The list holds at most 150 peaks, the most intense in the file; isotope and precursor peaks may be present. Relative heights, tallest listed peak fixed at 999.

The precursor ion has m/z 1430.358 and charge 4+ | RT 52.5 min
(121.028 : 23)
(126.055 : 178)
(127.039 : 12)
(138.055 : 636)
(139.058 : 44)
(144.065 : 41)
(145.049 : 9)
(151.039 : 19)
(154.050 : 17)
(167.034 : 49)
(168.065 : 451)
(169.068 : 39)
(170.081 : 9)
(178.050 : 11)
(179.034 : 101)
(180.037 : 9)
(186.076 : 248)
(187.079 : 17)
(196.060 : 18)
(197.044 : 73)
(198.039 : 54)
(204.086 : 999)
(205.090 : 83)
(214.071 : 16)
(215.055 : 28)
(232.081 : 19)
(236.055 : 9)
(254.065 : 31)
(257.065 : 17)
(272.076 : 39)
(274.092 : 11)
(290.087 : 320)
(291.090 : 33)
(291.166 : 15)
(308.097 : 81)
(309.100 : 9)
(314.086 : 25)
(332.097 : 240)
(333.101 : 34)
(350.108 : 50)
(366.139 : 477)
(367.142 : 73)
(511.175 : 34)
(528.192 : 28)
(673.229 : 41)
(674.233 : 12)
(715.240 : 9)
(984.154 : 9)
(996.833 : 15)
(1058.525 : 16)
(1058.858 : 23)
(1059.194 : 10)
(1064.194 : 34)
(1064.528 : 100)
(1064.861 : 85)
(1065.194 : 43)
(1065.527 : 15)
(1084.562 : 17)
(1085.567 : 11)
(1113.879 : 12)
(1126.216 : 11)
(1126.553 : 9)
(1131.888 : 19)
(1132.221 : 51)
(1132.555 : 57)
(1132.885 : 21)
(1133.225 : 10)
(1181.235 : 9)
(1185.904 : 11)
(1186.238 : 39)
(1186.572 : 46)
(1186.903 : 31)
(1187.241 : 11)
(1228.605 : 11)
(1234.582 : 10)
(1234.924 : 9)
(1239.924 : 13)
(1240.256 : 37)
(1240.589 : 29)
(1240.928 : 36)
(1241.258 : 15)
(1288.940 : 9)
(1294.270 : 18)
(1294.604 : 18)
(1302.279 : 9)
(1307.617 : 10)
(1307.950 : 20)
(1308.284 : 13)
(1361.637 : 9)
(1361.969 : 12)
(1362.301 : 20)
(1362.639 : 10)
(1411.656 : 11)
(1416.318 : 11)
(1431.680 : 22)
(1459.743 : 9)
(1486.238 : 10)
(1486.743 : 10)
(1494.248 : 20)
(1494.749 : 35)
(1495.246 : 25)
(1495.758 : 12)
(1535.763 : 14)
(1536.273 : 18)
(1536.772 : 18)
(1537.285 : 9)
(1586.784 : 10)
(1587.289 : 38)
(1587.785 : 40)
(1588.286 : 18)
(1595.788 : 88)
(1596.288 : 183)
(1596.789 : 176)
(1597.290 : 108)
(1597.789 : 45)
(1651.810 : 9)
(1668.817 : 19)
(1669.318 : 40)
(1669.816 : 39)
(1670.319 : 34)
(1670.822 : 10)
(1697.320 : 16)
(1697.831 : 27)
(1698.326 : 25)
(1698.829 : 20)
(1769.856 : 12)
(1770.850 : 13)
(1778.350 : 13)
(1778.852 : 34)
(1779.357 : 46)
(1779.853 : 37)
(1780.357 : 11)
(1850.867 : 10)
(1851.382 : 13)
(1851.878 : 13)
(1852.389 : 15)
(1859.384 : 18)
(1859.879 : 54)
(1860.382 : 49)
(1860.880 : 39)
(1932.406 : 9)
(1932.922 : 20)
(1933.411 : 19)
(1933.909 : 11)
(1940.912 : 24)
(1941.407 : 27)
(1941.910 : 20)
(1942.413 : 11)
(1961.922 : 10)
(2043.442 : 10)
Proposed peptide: unidentified
Precursor neutral mass: 5717.403 Da

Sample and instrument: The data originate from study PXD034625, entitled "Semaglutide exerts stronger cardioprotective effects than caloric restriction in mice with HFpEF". The specimen is from Mus musculus. Sample conditions: material: blood plasma. enzyme=trypsin. Fragmentation = HCD.